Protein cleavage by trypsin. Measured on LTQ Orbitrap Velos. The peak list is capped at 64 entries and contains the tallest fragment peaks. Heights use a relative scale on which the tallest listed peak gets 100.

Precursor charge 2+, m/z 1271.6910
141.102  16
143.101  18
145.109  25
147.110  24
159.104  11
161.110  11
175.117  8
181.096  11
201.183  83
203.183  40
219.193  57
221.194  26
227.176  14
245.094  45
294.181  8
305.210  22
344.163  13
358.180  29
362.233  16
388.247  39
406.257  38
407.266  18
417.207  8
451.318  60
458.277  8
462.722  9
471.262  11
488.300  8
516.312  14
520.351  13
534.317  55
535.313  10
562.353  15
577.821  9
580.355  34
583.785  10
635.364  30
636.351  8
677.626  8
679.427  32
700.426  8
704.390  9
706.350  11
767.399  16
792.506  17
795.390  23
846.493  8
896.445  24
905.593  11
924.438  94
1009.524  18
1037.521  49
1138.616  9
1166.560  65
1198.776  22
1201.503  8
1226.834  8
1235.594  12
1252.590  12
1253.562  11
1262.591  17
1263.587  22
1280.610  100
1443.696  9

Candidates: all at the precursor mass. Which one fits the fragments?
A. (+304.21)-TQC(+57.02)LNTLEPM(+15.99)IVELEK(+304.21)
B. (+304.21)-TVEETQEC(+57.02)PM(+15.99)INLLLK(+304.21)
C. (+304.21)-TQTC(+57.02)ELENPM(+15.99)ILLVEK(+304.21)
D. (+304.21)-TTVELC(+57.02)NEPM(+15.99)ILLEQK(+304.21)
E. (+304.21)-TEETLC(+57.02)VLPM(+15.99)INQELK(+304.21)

The peptide is (+304.21)-TQTC(+57.02)ELENPM(+15.99)ILLVEK(+304.21) (C). Looking at matched b and y ions, we get 5 for A, 2 for B, 13 for C, 2 for D and 3 for E.

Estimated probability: 99%
Assigned peaks: 227.176 internal IL; 245.094 internal PM(+15.99); 305.210 intact tag; 358.180 internal PM(+15.99)I; 406.257 b1; 451.318 y1; 471.262 internal PM(+15.99)IL; 516.312 b2-H2O; 534.317 b2; 562.353 y2-H2O; 580.355 y2; 635.364 b3; 679.427 y3; 767.399 a4; 792.506 y4; 795.390 b4; 896.445 a5; 905.593 y5; 924.438 b5; 1009.524 a6; 1037.521 b6; 1166.560 b7; 1262.591 b8-H2O; 1263.587 b8-NH3; 1280.610 b8